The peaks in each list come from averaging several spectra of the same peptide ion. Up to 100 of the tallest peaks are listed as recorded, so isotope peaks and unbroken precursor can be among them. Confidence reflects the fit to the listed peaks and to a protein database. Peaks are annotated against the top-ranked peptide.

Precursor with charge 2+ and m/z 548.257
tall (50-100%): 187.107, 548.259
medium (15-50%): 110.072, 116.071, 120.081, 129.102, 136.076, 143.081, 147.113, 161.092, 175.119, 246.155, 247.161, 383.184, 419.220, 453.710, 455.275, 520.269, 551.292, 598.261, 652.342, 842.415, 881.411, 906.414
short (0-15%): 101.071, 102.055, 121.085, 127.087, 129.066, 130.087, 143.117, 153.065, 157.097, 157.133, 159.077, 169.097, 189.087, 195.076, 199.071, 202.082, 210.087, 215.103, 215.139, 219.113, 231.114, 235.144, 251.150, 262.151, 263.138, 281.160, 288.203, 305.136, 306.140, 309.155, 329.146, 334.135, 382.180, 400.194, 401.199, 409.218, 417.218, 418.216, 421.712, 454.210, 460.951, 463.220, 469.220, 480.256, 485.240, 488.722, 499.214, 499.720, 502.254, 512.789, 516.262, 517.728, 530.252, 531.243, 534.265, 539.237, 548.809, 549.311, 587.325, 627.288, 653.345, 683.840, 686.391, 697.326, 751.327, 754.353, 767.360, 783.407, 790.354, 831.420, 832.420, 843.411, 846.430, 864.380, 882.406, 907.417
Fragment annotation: 548.259 prec 2+, 187.107 a2, 881.411 y8, 120.081 imm. F, 175.119 y1, 652.342 y6, 551.292 y5, 215.103 b2, 767.360 y7, 306.140 internal AFS, 534.265 y5-NH3, 882.406 y8 13C, 480.256 y4, 121.085 imm. F 13C, 409.218 y3, 864.380 y8-NH3, 653.345 y6 13C, 262.151 y2, 329.146 b3
First choice: DVNDTAAFSR - 0.99
Mods: none
Theoretical neutral mass: 1094.4993 Da
Matched intensity: 34%
Bonds covered: 8 of 9
Protein: Glucose-6-phosphate 1-dehydrogenase (zwf, P0AC53)
Protein positions: 92-101
Taxon: Escherichia coli
Residues the ladder does not order: D1-V2

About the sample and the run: The sample comes from Escherichia coli. Precursors were fragmented using HCD.